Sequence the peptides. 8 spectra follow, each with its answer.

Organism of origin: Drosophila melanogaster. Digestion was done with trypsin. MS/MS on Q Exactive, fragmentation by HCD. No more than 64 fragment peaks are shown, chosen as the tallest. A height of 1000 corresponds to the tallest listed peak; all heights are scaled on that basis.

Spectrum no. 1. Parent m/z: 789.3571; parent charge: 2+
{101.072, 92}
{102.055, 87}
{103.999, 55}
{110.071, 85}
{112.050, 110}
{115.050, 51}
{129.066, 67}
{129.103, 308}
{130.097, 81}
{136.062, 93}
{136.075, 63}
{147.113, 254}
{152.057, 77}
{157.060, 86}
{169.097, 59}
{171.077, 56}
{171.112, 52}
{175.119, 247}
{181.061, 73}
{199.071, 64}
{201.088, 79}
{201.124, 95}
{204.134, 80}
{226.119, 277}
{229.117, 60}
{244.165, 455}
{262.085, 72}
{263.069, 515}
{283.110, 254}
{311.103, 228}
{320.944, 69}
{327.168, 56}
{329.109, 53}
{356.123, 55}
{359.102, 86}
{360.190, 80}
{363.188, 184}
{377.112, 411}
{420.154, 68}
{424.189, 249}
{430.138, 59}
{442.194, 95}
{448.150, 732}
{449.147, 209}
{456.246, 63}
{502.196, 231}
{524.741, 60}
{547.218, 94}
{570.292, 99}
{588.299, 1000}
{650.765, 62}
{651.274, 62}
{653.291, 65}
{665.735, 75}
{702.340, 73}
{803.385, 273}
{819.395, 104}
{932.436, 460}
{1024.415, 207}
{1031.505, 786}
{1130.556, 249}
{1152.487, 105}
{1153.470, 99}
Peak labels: y1 +K = 147.113, y3 +TD = 363.188, y5 +PQ = 588.299, y6 +N = 702.340, y7 +T = 803.385, y8 +E = 932.436, y9 +V = 1031.505, y10 +V = 1130.556, b2 +M[Oxidation]D = 263.069, b3 +N = 377.112, b4 +A = 448.150, b5 +V = 547.218, y1-H2O = 129.103, y5-H2O = 570.292, b2-CH4SO = 199.071, b3-H2O = 359.102, b4-H2O = 430.138, a4 = 420.154, AV internal = 171.112, VE-CO internal = 201.124, PQ internal = 226.119, VE internal = 229.117, PQT internal = 327.168, ETNP internal = 442.194, immonium Q = 101.072, immonium E = 102.055
Top candidate: M[Oxidation]DNAVVETNPQTDK (confidence 99%)

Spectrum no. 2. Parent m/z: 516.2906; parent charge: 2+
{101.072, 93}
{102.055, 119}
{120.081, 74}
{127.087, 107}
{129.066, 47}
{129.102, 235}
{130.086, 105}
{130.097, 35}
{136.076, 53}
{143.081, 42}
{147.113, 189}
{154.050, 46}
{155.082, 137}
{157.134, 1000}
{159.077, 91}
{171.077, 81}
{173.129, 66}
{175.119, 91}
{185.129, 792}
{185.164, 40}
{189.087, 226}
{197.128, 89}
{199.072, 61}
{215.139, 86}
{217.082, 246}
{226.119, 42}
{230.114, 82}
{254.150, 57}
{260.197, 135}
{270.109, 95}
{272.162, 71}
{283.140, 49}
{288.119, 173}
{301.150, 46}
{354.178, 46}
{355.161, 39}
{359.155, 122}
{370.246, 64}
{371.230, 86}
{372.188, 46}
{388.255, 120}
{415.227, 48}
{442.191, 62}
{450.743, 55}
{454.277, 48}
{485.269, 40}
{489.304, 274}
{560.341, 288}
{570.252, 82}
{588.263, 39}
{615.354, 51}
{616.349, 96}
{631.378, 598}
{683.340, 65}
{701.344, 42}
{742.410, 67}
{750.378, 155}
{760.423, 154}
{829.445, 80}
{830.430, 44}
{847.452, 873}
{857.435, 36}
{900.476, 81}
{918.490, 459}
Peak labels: y1 +K = 147.113, y2 +L = 260.197, y3 +Q = 388.255, y4 +T = 489.304, y5 +A = 560.341, y6 +A = 631.378, y7 +E = 760.423, y8 +S = 847.452, y9 +A = 918.490, b2 +IA = 185.129, b3 +S = 272.162, y1-H2O = 129.102, y1-NH3 = 130.086, y3-H2O = 370.246, y3-NH3 = 371.230, y7-H2O = 742.410, y8-H2O = 829.445, y8-NH3 = 830.430, y8-H2O++ = 415.227, y9-H2O = 900.476, y9-H2O++ = 450.743, b3-H2O = 254.150, a2 = 157.134, AA internal = 143.081, AS internal = 159.077, SE-CO internal = 189.087, SE-H2O internal = 199.072, SE internal = 217.082, TQ internal = 230.114, ASE-H2O internal = 270.109, ATQ-H2O internal = 283.140, ASE internal = 288.119, ATQ internal = 301.150, ASEA internal = 359.155, AATQ internal = 372.188, immonium Q = 101.072, immonium E = 102.055
Top candidate: IASEAATQLK (confidence 99%)

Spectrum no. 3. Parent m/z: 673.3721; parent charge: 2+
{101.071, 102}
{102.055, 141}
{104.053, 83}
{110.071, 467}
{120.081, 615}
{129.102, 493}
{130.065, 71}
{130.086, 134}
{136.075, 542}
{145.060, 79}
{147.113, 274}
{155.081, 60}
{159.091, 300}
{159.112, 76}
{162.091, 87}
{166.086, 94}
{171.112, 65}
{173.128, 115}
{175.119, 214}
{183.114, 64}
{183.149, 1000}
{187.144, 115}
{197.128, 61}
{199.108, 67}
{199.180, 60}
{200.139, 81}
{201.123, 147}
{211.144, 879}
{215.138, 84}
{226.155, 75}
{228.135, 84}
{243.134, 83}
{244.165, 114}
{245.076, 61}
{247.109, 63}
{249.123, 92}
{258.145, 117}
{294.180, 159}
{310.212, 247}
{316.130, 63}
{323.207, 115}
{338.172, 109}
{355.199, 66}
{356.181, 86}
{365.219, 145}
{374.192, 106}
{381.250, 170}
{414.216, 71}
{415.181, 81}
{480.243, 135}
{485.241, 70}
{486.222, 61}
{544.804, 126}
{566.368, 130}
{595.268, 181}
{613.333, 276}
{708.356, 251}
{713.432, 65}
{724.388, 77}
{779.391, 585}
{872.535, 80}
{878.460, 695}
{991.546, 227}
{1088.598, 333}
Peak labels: y1 +K = 147.113, y2 +F = 294.180, y3 +A = 365.219, y4 +D = 480.243, y5 +D = 595.268, y6 +I = 708.356, y7 +A = 779.391, y8 +V = 878.460, y9 +L = 991.546, y10 +P = 1088.598, y10++ = 544.804, b2 +SG = 145.060, b3 +I = 258.145, b4 +P = 355.199, y1-H2O = 129.102, y1-NH3 = 130.086, PLV internal = 310.212, GIPL internal = 381.250, AIDD internal = 415.181, immonium F = 120.081
Top candidate: SGIPLVAIDDAFK (confidence 99%)

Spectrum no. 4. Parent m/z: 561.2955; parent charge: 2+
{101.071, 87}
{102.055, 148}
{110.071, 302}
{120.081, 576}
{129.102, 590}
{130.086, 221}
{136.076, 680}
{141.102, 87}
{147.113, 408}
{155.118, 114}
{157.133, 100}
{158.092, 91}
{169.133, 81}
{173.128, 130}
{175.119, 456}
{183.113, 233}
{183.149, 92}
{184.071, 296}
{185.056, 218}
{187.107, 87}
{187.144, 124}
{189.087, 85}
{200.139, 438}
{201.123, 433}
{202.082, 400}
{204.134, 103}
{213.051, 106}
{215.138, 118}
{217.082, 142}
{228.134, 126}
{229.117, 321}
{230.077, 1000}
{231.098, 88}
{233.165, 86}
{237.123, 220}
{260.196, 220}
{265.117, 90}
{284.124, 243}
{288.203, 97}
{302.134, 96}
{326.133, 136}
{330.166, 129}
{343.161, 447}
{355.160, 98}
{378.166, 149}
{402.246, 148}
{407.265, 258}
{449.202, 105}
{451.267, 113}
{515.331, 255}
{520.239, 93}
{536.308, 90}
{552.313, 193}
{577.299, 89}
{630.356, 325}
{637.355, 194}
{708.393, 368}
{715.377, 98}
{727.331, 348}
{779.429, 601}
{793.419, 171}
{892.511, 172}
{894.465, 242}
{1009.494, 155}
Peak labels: y1 +K = 147.113, y2 +L = 260.196, y3 +F = 407.265, y4 +E = 536.308, y5 +T = 637.355, y6 +A = 708.393, y7 +A = 779.429, y8 +L = 892.511, b2 +ND = 230.077, b3 +L = 343.161, y1-H2O = 129.102, y1-NH3 = 130.086, b2-NH3 = 213.051, b3-NH3 = 326.133, a2 = 202.082, ATE-H2O internal = 284.124, ATE internal = 302.134, TEF internal = 378.166, ATEF internal = 449.202, immonium E = 102.055, immonium F = 120.081
Top candidate: NDLAATEFLK (confidence 99%)

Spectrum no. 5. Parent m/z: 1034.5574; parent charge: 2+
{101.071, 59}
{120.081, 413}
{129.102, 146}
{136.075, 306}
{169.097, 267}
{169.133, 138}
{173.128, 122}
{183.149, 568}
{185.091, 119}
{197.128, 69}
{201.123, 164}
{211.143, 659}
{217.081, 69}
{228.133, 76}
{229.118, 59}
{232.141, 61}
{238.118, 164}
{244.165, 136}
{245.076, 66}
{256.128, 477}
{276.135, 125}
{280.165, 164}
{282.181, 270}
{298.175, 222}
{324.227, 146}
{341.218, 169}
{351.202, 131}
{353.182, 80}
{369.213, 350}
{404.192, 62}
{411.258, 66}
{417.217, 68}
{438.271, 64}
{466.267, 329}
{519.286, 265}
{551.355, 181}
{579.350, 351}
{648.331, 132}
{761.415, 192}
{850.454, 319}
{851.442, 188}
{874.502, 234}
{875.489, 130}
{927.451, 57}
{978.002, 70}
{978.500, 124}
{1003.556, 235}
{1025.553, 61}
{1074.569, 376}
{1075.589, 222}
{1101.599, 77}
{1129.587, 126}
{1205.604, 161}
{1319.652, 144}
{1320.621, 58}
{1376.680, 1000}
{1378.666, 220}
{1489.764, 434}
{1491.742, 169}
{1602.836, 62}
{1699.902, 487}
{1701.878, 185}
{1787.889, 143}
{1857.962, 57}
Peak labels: y2 +GR = 232.141, y5 +TSV = 519.286, y6 +E = 648.331, y7 +L = 761.415, y8 +L = 874.502, y9 +E = 1003.556, y10 +A = 1074.569, y11 +M = 1205.604, y12 +N = 1319.652, y13 +G = 1376.680, y14 +I = 1489.764, y15 +I = 1602.836, y16 +P = 1699.902, y16++ = 850.454, y18 +AS = 1857.962, y19++ +P = 978.002, b2 +IP = 211.143, b3 +A = 282.181, b4 +S = 369.213, b5 +P = 466.267, b6 +I = 579.350, b4-H2O = 351.202, a2 = 183.149, a4 = 341.218, a5 = 438.271, a6 = 551.355, precursor-H2O++ = 1025.553, PA internal = 169.097, SP internal = 185.091, PAS-H2O internal = 238.118, PAS internal = 256.128, SPI-H2O internal = 280.165, SPI internal = 298.175, PII internal = 324.227, PASP internal = 353.182, SPII internal = 411.258, y19++ isotope = 978.500
Top candidate: IPASPIIGNMAELLETSVGR (confidence 99%)

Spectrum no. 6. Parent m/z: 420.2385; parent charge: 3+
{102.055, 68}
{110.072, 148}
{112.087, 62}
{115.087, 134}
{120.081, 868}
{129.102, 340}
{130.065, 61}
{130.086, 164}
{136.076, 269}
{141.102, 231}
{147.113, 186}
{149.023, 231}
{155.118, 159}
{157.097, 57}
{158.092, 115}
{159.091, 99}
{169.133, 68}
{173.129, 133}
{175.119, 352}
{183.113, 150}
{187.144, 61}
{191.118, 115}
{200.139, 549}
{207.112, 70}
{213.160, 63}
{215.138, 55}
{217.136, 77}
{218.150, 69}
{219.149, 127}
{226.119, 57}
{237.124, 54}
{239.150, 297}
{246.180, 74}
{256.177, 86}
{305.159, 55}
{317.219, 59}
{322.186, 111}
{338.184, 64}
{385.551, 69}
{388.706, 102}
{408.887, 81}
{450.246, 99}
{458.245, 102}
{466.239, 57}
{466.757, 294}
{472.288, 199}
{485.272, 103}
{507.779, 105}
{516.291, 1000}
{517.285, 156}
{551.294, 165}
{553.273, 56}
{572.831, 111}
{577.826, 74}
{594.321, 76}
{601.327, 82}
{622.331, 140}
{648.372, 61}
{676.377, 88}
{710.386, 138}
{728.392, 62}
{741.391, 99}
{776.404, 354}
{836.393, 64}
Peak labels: y1 +R = 175.119, y2 +F = 322.186, y3 +Q = 450.246, y4 +T = 551.294, y6 +PQ = 776.404, y6++ = 388.706, y7++ +R = 466.757, y8++ +V = 516.291, y9++ +I = 572.831, y1-NH3 = 158.092, y2-NH3 = 305.159, y7-NH3++ = 458.245, y8-NH3++ = 507.779, a2 = 200.139, IV internal = 213.160, PQ internal = 226.119, VR internal = 256.177, immonium R-NH3 = 112.087, immonium F = 120.081
Top candidate: NIVRPQTQFR (confidence 99%)

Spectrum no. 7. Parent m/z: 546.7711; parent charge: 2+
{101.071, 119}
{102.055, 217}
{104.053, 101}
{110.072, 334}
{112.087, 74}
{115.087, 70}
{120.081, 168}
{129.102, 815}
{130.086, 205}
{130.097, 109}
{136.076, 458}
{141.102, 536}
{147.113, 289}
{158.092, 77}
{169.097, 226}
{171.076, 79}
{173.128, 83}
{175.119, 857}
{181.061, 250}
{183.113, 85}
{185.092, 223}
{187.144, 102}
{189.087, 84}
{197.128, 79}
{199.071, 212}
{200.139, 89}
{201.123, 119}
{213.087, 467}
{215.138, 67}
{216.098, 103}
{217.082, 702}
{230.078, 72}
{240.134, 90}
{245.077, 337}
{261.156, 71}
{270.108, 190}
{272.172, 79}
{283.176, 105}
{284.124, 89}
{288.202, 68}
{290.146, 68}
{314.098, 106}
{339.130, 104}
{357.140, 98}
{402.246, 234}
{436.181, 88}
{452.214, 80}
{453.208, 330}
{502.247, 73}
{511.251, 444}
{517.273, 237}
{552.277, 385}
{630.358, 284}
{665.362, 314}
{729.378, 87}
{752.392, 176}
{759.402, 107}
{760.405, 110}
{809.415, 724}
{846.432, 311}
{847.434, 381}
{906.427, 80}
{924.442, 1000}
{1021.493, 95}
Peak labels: y1 +R = 175.119, y2 +D = 290.146, y3 +Y = 453.208, y4 +V = 552.277, y5 +L = 665.362, y6 +S = 752.392, y7 +G = 809.415, y8 +D = 924.442, y9 +P = 1021.493, y9++ = 511.251, b2 +AP = 169.097, b3 +D = 284.124, y1-NH3 = 158.092, y3-NH3 = 436.181, y8-H2O = 906.427, y9-H2O++ = 502.247, a2 = 141.102, SL-CO internal = 173.128, SL-H2O internal = 183.113, PD-CO internal = 185.092, SL internal = 201.123, PD internal = 213.087, PDG internal = 270.108, PDGS internal = 357.140, immonium R-NH3 = 112.087, immonium Y = 136.076
Top candidate: APDGSLVYDR (confidence 99%)

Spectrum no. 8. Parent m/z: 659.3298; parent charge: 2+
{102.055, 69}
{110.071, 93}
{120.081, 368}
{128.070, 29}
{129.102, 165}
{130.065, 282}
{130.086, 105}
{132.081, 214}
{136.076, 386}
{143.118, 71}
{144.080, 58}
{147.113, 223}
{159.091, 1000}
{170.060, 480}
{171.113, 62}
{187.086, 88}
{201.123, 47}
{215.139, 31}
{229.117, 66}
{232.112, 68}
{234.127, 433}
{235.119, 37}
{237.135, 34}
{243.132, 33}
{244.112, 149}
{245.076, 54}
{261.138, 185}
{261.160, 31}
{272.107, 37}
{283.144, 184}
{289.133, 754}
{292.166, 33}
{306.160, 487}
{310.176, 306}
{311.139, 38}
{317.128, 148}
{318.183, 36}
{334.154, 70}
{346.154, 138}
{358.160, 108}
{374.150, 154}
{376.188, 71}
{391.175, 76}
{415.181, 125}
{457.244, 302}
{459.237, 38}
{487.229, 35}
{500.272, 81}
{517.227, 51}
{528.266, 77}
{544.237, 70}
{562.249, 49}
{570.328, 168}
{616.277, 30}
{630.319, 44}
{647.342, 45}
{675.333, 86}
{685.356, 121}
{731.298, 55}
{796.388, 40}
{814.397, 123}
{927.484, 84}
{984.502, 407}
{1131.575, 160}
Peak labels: y1 +K = 147.113, y2 +Y = 310.176, y3 +F = 457.244, y4 +L = 570.328, y5 +D = 685.356, y6 +E = 814.397, y7 +L = 927.484, y8 +G = 984.502, y9 +F = 1131.575, b2 +WF = 334.154, b3 +G = 391.175, y1-H2O = 129.102, y1-NH3 = 130.086, y2-H2O = 292.166, y6-H2O = 796.388, a2 = 306.160, GL-CO internal = 143.118, GL internal = 171.113, DL-CO internal = 201.123, LE-CO internal = 215.139, DL internal = 229.117, LE internal = 243.132, ED internal = 245.076, LF internal = 261.160, FY-CO internal = 283.144, FY internal = 311.139, FGL internal = 318.183, LED internal = 358.160, DLF internal = 376.188, GLED internal = 415.181, immonium E = 102.055, immonium F = 120.081, immonium Y = 136.076, immonium W = 159.091
Top candidate: WFGLEDLFYK (confidence 99%)